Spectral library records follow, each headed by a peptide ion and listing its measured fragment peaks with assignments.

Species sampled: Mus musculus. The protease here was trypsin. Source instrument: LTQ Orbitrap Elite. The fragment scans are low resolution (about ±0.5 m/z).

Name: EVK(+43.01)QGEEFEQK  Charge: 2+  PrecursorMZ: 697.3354
275.22 13 y2
283.17 16
300.31 6
320.25 6
337.30 15
365.27 10
382.16 44 b3-H2O
383.30 10
386.20 10 y3-H2O
400.17 9 b3
404.26 20 y3
493.29 19
510.20 24 b4-H2O
511.39 7
550.22 7
551.30 44 y4
567.35 8 b5-H2O
569.46 21
575.07 10
583.32 23 y9(2+)
643.41 8
647.33 8
667.02 24
671.07 8
675.94 19
679.38 26
680.25 67 y5
681.46 8
808.35 8
809.58 13 y6
825.39 14 b7-H2O
866.43 100 y7
867.51 20 y7 M+1
972.59 9
976.51 6 y8-H2O
977.49 21 y8-NH3
994.49 49 y8
995.47 15 y8 M+1
1101.51 11 b9-H2O
1229.57 7 b10-H2O
Confidence: 0.90